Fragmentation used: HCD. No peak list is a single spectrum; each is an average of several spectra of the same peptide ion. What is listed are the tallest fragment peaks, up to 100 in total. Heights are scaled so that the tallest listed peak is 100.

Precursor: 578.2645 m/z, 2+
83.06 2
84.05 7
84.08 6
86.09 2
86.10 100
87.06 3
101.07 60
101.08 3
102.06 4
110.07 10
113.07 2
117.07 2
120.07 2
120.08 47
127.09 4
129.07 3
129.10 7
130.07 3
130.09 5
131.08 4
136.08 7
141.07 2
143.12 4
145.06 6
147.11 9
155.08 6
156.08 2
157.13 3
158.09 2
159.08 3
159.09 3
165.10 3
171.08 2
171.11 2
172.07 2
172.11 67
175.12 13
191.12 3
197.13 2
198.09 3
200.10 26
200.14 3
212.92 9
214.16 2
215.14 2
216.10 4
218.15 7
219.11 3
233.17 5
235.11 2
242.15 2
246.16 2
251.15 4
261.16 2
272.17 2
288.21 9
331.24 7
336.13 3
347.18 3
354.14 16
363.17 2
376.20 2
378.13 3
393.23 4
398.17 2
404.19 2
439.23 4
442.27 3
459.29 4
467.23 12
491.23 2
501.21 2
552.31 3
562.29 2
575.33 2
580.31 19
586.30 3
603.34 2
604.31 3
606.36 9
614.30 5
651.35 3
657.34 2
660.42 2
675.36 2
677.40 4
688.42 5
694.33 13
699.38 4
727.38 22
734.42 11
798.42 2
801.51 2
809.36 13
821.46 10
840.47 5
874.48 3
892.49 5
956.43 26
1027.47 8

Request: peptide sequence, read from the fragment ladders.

The precursor's neutral mass is 1154.514 Da, given m/z 578.2645 and charge 2+.

Reading from the C-terminal end, the y series starts at water plus a proton (19.018):
y1 175.12: +156.10 = R
y2 246.16: +71.04 = A
y3 393.23: +147.07 = F
y5 694.33: +301.10 = a mass that would fit D + W
y6 809.36: +115.03 = D
y7 956.43: +147.07 = F
y8 1027.47: +71.04 = A
Delta mass, final y ion to intact peptide (MH+): 128.05 = a mass that would fit Q, or A + G

Reading the b ions from the N-terminus, with a proton (1.007) as the start:
b ion 129.07: +128.06 = a mass that would fit Q, or A + G
b ion 200.10: +71.03 = A
b ion 347.18: +147.08 = F

Partial sequence: <128.06>AFD<301.10>FAR.

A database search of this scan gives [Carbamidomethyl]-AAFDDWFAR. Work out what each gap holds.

128.06: [Carbamidomethyl]-A, 128.059 by calculation
301.10: DW, 301.106 by calculation
Peptide mass: 1154.515 Da (calculated).

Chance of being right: 99%
Ion assignments: a2 172.11 | a1 101.07 | imm. F 120.08 | b2 200.10 | y7 956.43 | y1 175.12 | y5 694.33 | y6 809.36 | y8 1027.47 | y3 393.23 | internal-FDD 378.13 | b3 347.18 | imm. W 159.09 | b1 129.07 | y1-17 158.09 | y2 246.16 | y3-17 376.20